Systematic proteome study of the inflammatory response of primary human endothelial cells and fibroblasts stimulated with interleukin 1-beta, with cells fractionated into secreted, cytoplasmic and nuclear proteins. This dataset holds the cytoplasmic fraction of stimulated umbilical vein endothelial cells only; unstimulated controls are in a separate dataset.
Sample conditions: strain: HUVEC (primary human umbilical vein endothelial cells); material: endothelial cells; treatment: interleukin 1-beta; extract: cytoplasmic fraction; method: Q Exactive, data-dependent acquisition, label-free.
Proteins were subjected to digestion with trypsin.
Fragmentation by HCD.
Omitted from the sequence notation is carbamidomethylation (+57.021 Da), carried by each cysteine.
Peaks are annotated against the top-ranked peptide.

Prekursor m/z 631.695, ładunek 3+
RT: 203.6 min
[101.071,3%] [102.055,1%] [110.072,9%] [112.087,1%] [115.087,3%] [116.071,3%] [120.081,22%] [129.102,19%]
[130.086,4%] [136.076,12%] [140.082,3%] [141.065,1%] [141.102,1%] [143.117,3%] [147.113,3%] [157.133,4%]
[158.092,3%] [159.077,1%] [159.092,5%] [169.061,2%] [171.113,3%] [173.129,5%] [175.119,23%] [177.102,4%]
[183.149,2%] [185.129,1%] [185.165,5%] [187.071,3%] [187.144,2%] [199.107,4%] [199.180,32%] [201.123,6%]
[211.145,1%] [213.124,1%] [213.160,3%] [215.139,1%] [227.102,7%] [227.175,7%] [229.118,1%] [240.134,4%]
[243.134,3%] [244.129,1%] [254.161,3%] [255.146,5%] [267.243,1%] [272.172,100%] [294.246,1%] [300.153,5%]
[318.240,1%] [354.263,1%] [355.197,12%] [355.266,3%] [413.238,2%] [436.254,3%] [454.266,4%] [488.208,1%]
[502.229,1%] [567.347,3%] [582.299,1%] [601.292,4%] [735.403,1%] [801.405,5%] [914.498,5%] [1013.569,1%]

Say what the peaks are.
y2 (272.17) | a2 (199.18) | y1 (175.12) | internal PEK (355.20) | b2 (227.18) | internal PE (227.10) | internal LS (201.12) | y2-NH3 (255.15) | internal IEG (300.15) | internal LS-CO (173.13) | internal VL-CO (185.17) | y8 (914.50) | y7 (801.41) | internal PE-CO (199.11) | internal PEKV (454.27) | y5 (601.29) | internal VL (213.16) | internal EG (187.07) | y1-NH3 (158.09) | internal IE (243.13) | internal GL-CO (143.12) | y2-H2O (254.16) | internal GL (171.11) | internal PEKVL (567.35) | b4 (413.24) | internal EG-H2O (169.06) | internal LP-CO (183.15) | y9 (1013.57) | internal IE-CO (215.14) | imm(E) (102.06) | internal EG-CO (159.08) | y4 (502.23) | imm(R-NH3) (112.09) | internal LP (211.15)

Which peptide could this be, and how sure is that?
{"LIEGLPEKVLSLVDDPR": "near certain, 99%"}

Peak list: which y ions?
y1, y2, y4, y5, y7, y8 and y9.

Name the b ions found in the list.
b2 and b4.

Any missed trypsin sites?
Cleavage was missed after K8, for a total of 1.